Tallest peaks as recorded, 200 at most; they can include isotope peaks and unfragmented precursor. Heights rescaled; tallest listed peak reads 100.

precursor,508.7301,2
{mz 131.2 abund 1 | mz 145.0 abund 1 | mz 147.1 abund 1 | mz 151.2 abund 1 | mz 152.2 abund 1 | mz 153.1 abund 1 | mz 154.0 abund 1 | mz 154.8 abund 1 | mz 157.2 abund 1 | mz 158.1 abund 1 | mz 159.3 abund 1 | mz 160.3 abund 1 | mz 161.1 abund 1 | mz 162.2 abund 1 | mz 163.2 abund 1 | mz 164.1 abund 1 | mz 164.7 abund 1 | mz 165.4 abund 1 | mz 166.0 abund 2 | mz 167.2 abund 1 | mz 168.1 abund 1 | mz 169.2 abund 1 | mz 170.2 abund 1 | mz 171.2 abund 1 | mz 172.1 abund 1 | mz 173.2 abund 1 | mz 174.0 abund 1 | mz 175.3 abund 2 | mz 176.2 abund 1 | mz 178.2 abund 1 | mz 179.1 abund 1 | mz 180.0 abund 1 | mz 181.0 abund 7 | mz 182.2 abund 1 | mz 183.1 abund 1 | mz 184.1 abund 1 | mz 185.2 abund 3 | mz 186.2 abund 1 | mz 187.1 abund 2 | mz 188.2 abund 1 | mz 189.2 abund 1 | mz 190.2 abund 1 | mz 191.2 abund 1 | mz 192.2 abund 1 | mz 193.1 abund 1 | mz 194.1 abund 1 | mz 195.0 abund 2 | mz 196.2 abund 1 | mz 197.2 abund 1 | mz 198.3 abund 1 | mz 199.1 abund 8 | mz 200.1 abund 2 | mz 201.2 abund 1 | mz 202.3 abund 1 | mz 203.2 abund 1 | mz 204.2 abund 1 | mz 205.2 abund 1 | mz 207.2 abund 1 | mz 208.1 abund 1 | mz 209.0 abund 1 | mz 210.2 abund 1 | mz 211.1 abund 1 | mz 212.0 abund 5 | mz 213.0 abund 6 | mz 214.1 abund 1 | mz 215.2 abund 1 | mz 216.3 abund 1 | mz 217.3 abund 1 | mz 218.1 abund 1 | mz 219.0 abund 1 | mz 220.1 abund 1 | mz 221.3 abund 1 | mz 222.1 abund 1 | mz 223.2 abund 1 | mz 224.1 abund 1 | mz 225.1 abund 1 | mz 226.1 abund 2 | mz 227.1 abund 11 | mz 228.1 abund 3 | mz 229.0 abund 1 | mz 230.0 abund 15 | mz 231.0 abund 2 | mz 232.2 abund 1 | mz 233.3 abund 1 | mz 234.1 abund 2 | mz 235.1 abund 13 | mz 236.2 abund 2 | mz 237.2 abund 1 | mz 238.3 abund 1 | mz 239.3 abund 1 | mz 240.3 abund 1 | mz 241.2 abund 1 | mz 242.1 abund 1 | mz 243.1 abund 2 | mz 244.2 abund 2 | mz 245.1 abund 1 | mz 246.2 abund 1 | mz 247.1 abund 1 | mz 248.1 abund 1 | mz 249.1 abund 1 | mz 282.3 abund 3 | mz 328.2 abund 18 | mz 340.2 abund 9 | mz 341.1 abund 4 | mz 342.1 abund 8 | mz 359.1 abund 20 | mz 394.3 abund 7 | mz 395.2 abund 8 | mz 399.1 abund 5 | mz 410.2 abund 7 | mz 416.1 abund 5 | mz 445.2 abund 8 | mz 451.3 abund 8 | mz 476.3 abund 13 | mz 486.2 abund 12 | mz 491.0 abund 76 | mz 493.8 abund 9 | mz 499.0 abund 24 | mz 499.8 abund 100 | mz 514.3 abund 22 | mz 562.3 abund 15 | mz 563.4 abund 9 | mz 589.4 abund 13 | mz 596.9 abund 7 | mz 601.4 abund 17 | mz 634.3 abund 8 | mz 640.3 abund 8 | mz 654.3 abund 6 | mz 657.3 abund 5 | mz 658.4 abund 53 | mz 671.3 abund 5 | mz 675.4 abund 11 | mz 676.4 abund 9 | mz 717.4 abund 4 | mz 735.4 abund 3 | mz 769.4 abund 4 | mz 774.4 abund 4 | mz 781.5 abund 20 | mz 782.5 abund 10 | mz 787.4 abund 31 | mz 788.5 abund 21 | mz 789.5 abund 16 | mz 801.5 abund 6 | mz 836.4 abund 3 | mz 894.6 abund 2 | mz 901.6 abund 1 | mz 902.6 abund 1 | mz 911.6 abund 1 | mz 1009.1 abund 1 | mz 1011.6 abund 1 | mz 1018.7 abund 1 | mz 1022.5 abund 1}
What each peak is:
181.0: y1
213.0: b2-NH3
230.0: b2
328.2: y2
342.1: b3-NH3
359.1: b3
394.3: y6++
399.1: b4-NH3
416.1: b4
451.3: y7++
486.2: b5-NH3
499.8: precursor-H2O++
514.3: y3
601.4: y4
640.3: y5-H2O
658.4: y5
671.3: b6-H2O
769.4: y6-H2O
787.4: y6
836.4: b7
Peptide candidates: {"DNEGSWFR[Label:13C(6)]": 0.99}
Calculated mass: 1015.4455 Da
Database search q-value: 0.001
Protein's organism: Homo sapiens
Neutral mass: 1015.446 Da
Order not shown by the fragments: none

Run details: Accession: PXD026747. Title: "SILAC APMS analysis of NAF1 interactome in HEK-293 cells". The biological material was derived from Homo sapiens. Sample details: strain: Flp-In T-REx 293; material: cells; time: 3 h induction. The enzyme used for digestion was trypsin. The peptides were measured on LTQ Orbitrap Elite. MS2 resolution: low (0.5 m/z tolerance).